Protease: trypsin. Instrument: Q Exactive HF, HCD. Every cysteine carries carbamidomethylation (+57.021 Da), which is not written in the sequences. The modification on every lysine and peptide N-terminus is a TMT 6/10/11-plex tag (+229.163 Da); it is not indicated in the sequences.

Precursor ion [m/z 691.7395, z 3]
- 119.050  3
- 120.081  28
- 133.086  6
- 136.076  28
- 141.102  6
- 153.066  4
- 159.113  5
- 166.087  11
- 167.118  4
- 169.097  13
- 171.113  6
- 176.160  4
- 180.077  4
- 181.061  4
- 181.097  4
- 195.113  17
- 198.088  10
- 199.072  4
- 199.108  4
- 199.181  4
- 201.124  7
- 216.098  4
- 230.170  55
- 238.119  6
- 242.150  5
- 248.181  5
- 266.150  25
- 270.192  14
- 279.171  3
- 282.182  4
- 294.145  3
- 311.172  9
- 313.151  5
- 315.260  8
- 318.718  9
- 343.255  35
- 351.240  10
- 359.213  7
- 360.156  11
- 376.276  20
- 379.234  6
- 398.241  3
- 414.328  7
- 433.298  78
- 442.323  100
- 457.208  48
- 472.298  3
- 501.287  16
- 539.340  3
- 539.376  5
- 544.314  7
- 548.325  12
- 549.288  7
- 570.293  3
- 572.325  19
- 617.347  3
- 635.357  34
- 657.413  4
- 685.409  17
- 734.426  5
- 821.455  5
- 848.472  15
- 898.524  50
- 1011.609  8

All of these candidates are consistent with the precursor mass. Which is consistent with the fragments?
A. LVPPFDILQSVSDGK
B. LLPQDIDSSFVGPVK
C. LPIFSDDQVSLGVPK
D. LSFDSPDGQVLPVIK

(A)
Matched b and y ion counts: 11 for A, 2 for B, 2 for C and 2 for D.

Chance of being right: 0.99
Peak annotations:
- 120.08: imm. F
- 167.12: internal PP-28
- 195.11: internal PP
- 198.09: internal QS-18
- 216.10: internal QS
- 230.17: whole tag
- 242.15: internal LQ
- 266.15: y3-17(2+)
- 315.26: a1
- 343.26: b1
- 360.16: internal PFD
- 376.28: y1
- 414.33: a2
- 433.30: y2
- 442.32: b2
- 457.21: internal PPFD
- 539.38: b3
- 548.33: y3
- 570.29: internal PPFDI
- 617.35: y4-18
- 635.36: y4
- 734.43: y5
- 821.46: y6
- 898.52: b6
- 1011.61: b7